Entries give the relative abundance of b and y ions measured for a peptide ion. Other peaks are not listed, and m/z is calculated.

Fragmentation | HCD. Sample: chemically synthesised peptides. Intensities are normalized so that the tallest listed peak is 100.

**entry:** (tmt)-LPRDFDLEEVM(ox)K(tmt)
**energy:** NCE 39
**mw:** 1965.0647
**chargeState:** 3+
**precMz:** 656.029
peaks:
  262.1592=2% (y2++)
  298.7077=6% (b3++)
  311.6934=2% (y3++)
  343.2543=22% (b1)
  356.2212=29% (b4++)
  376.2757=24% (y1)
  429.7554=3% (b5++)
  487.2689=100% (b6++)
  523.3112=7% (y2)
  543.8109=6% (b7++)
  608.3322=22% (b8++)
  622.3796=3% (y3)
  672.8535=28% (b9++)
  711.4351=2% (b4)
  722.3877=7% (b10++)
  751.4221=2% (y4)
  973.5305=4% (b6)
  993.5488=1% (y6)
  1215.6571=2% (b8)
  1344.6997=3% (b9)
END

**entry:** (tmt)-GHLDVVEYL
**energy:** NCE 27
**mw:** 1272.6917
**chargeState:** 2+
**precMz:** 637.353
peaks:
  132.1019=4% (y1)
  295.1652=23% (y2)
  326.6844=11% (b4++)
  376.2186=34% (b5++)
  424.2078=3% (y3)
  425.7528=25% (b6++)
  490.2741=100% (b7++)
  523.2762=1% (y4)
  537.3347=2% (b3)
  571.8058=21% (b8++)
  652.3616=7% (b4)
  751.4300=12% (b5)
  850.4984=18% (b6)
  979.5410=24% (b7)
  1142.6044=1% (b8)
END

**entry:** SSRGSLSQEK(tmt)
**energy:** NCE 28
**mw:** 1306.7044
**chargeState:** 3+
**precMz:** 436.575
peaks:
  294.6586=7% (b6++)
  317.1921=6% (y3++)
  331.1725=2% (b3)
  338.1747=12% (b7++)
  376.2757=80% (y1)
  402.2039=5% (b8++)
  466.7253=4% (b9++)
  475.2259=15% (b5)
  505.3183=100% (y2)
  588.3100=59% (b6)
  633.3769=14% (y3)
  675.3420=34% (b7)
  720.4089=4% (y4)
  803.4006=16% (b8)
END

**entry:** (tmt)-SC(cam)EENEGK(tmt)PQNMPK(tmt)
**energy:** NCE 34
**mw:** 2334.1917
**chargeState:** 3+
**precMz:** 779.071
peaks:
  317.2022=9% (b1)
  376.2757=11% (y1)
  472.2653=10% (y6++)
  473.3285=74% (y2)
  604.3690=15% (y3)
  606.2755=10% (b3)
  679.4050=20% (y8++)
  696.8451=100% (b8++)
  718.4119=15% (y4)
  735.3181=15% (b4)
  800.9477=11% (y10++)
  809.4008=16% (b10++)
  849.3610=7% (b5)
  865.4690=7% (y11++)
  866.4222=30% (b11++)
  931.9425=30% (b12++)
  943.5233=74% (y6)
  978.4036=13% (b6)
  1010.0056=14% (y13++)
  1392.6830=11% (b8)
END

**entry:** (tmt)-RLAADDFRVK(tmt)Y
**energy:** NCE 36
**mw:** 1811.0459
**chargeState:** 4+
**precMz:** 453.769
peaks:
  182.0812=5% (y1)
  193.6393=6% (b1++)
  250.1813=1% (b2++)
  285.6999=1% (b3++)
  321.2184=2% (b4++)
  378.7319=34% (b5++)
  392.2225=4% (b8+++)
  397.7579=2% (y4++)
  436.2454=100% (b6++)
  471.2921=98% (y5++)
  509.7796=5% (b7++)
  528.8056=12% (y6++)
  539.3391=20% (y2)
  570.3925=1% (b3)
  586.3191=8% (y7++)
  621.8376=15% (y8++)
  637.3644=3% (b9++)
  638.4075=15% (y3)
  657.3562=4% (y9++)
  713.8983=3% (y10++)
  756.4565=1% (b5)
  871.4835=3% (b6)
  1018.5519=2% (b7)
END

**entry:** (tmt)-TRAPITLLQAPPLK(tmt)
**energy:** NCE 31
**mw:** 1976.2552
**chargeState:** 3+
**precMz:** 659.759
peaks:
  293.7099=11% (y3++)
  342.2363=84% (y4++)
  376.2757=9% (y1)
  377.7549=3% (y5++)
  384.7501=1% (b5++)
  435.2740=4% (b6++)
  489.3598=5% (y2)
  491.8160=16% (b7++)
  548.3580=29% (b8++)
  586.4125=32% (y3)
  612.3873=90% (b9++)
  647.9059=100% (b10++)
  683.4653=99% (y4)
  696.4323=3% (b11++)
  754.5024=20% (y5)
  768.4929=1% (b5)
  869.5406=2% (b6)
  882.5610=6% (y6)
  982.6247=6% (b7)
  995.6451=1% (y7)
  1095.7087=11% (b8)
  1223.7673=9% (b9)
  1294.8044=29% (b10)
END

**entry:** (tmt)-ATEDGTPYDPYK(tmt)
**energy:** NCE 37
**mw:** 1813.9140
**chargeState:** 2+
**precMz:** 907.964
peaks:
  301.2073=13% (b1)
  376.2757=25% (y1)
  402.2550=7% (b2)
  531.2976=8% (b3)
  539.3391=6% (y2)
  636.3918=100% (y3)
  646.3245=32% (b4)
  703.3460=10% (b5)
  751.4188=5% (y4)
  804.3937=21% (b6)
  914.4821=1% (y5)
  1011.5349=11% (y6)
  1064.5098=4% (b8)
  1169.6040=5% (y8)
  1179.5367=30% (b9)
END

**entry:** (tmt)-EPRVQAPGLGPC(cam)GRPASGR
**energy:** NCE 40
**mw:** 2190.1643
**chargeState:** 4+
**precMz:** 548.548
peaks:
  175.1190=45% (y1)
  232.1404=4% (y2)
  244.1348=5% (y5++)
  306.6870=16% (b3++)
  319.1725=6% (y3)
  322.1854=3% (y6++)
  350.6961=8% (y7++)
  359.2128=69% (b1)
  390.2096=9% (y4)
  420.2505=10% (b5++)
  427.8875=5% (y13+++)
  455.7690=9% (b6++)
  456.2656=10% (b2)
  479.2378=12% (y9++)
  487.2623=88% (y5)
  504.2954=6% (b7++)
  507.7485=23% (y10++)
  532.8062=55% (b8++)
  564.2905=10% (y11++)
  568.9771=9% (b14+++)
  589.3481=33% (b9++)
  592.8013=27% (y12++)
  611.6602=100% (y18+++)
  617.8589=80% (b10++)
  641.3277=89% (y13++)
  673.0248=7% (b18+++)
  676.8463=22% (y14++)
  711.4351=5% (b4)
  740.8755=10% (y15++)
  746.4006=7% (b12++)
  774.9113=7% (b13++)
  790.4097=15% (y16++)
  1064.6050=5% (b8)
END

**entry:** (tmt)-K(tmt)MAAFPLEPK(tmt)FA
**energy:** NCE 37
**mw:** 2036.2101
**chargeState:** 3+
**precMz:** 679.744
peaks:
  237.1234=4% (y2)
  294.2177=8% (b1++)
  346.2206=5% (y4++)
  359.7379=16% (b2++)
  395.2565=55% (b3++)
  430.7751=94% (b4++)
  504.3093=93% (b5++)
  515.8104=4% (y7++)
  552.8356=11% (b6++)
  587.4281=9% (b1)
  589.3445=1% (y8++)
  594.3813=9% (y3)
  609.3777=17% (b7++)
  673.8990=14% (b8++)
  691.4340=100% (y4)
  718.4686=6% (b2)
  722.4254=1% (b9++)
  789.5057=12% (b3)
  820.4766=18% (y5)
  860.5428=25% (b4)
  933.5607=9% (y6)
  1007.6112=20% (b5)
  1030.6134=22% (y7)
  1177.6819=2% (y8)
  1217.7480=2% (b7)
  1248.7190=1% (y9)
  1319.7561=1% (y10)
  1346.7906=4% (b8)
END